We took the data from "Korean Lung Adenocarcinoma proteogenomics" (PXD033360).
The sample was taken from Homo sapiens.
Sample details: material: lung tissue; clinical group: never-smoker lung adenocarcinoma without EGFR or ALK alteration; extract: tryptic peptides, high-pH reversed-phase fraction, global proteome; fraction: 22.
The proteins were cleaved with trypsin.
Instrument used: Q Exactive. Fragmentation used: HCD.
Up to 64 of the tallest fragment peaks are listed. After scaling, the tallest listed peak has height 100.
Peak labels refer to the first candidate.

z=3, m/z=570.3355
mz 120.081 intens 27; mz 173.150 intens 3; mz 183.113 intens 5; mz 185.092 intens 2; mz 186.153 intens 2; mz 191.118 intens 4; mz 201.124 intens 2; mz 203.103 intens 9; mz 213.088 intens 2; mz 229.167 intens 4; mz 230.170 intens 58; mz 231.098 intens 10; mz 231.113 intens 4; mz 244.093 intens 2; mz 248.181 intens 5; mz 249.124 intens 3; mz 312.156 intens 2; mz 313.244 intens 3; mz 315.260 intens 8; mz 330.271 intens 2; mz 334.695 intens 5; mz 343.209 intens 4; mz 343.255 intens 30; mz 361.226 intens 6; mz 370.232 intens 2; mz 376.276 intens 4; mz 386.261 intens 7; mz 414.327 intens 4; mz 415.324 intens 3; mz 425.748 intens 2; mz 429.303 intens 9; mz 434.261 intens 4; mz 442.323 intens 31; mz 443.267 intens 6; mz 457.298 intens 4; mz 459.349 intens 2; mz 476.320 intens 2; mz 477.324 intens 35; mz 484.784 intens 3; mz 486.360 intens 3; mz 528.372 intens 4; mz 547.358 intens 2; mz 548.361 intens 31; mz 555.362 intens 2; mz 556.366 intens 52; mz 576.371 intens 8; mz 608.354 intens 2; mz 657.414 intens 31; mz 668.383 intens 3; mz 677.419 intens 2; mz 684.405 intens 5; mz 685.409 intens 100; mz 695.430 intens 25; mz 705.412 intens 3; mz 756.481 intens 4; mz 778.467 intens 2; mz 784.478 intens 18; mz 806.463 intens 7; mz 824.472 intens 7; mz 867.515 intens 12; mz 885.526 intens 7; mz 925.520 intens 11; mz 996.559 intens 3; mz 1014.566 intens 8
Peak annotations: y2 +K[+229.1629]T (477.32); y3 +A (548.36); y4 +F (695.43); y5 +E (824.47); y6 +T (925.52); b1 +[+229.1629]-L (343.26); b2 +V (442.32); b3 +N (556.37); b4 +E (685.41); b5 +V (784.48); b6 +T (885.53); b7 +E (1014.57); y4-H2O (677.42); y5-H2O (806.46); b4-NH3 (668.38); b6-H2O (867.52); b7-H2O (996.56); a1 (315.26); a2 (414.33); a3 (528.37); a4 (657.41); a5 (756.48); VT-H2O internal (183.11); VT internal (201.12); TE-CO internal (203.10); TE-H2O internal (213.09); TE internal (231.10); NE internal (244.09); AK[+229.1629] internal (429.30); FAK[+229.1629] internal (576.37); EFAK[+229.1629] internal (705.41); immonium F (120.08); tag ion (230.17)
Possible peptides: {"[+229.1629]-LVNEVTEFAK[+229.1629]T": "99%"}
PTMs: a TMT 6/10/11-plex tag on the N-terminus and a TMT 6/10/11-plex tag on K10
Elemental formula: C72[13C]8H131N15[15N]2O23
Calculated monoisotopic mass: 1707.9813 Da
Mass error: +2.0 ppm
Share of listed intensity explained: 84%
Bonds covered: 9 of 10
Species: Homo sapiens
Residues whose order the peaks leave open: K10-T11